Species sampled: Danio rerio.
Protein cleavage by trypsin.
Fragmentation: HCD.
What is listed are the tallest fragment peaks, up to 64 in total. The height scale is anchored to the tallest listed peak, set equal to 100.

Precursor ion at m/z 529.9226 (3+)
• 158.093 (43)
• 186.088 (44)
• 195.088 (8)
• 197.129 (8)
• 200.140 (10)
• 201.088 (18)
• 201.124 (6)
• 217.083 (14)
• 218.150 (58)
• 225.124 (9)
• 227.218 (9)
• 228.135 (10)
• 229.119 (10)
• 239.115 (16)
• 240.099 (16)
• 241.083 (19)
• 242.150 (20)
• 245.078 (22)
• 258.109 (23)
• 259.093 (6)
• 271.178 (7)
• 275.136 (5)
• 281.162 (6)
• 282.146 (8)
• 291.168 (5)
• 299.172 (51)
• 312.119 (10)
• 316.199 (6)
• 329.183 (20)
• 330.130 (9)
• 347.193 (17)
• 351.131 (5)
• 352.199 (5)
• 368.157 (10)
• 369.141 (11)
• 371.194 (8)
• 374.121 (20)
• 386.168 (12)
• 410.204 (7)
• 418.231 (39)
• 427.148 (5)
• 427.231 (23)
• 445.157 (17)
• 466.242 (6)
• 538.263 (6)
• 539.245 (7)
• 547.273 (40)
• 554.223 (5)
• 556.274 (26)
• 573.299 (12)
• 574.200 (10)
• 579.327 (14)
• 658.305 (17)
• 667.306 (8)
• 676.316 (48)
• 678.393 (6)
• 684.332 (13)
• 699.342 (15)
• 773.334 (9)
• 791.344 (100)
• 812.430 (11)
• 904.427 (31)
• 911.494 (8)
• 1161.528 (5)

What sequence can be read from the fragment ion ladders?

Precursor record: m/z 529.9226 | charge 3+ | neutral mass 1586.746 Da.

In the y series, reading runs from the C-terminus and begins at water plus a proton (19.018):
y2 218.150: +199.132 = tentatively A + K, order unknown
y3 347.193: +129.043 = E
y4 418.231: +71.038 = A
y5 547.273: +129.042 = E
y6 676.316: +129.043 = E
y7 791.344: +115.028 = D
y8 904.427: +113.083 = L/I
y10 1161.528: +257.101 = tentatively A + W, or E + Q, order unknown
From: last y ion; to: whole peptide (MH+); difference: 426.23 = a stretch that the mass alone does not identify

b series, reading in from the N-terminus, initial value a proton (1.007):
b2 186.088: +185.081 = tentatively A + N, or G + Q, order unknown
b3 299.172: +113.084 = L/I
b4 427.231: +128.059 = Q
b5 556.274: +129.043 = E
b6 684.332: +128.058 = Q

These singly charged ions give only part of the sequence: <gap 185.081>LQEQLDEEAE<gap 199.132>. Any L could be I.

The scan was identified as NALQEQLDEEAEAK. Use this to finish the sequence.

185.081: NA, 185.080 by calculation
199.132: AK, 199.132 by calculation
Total: 1586.742 Da calculated, 1586.746 Da from the precursor.

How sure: very high
Peak assignments:
- y2, 218.15
- y3, 347.19
- y4, 418.23
- y5, 547.27
- y6, 676.32
- y7, 791.34
- y8, 904.43
- y10, 1161.53
- b2, 186.09
- b3, 299.17
- b4, 427.23
- b5, 556.27
- b6, 684.33
- y2-H2O, 200.14
- y2-NH3, 201.12
- y3-H2O, 329.18
- y6-H2O, 658.31
- y7-H2O, 773.33
- b3-H2O, 281.16
- b3-NH3, 282.15
- b4-NH3, 410.20
- b5-H2O, 538.26
- b5-NH3, 539.25
- b6-NH3, 667.31
- a2, 158.09
- a3, 271.18
- int. EA, 201.09
- int. DE-CO, 217.08
- int. LD, 229.12
- int. QE-H2O, 240.10
- int. EE-H2O, 241.08
- int. LQ, 242.15
- int. DE, 245.08
- int. QE, 258.11
- int. EE, 259.09
- int. EEA-H2O, 312.12
- int. EEA, 330.13
- int. QEQ-H2O, 368.16
- int. LQE, 371.19
- int. DEE, 374.12
- int. QEQ, 386.17
- int. DEEA, 445.16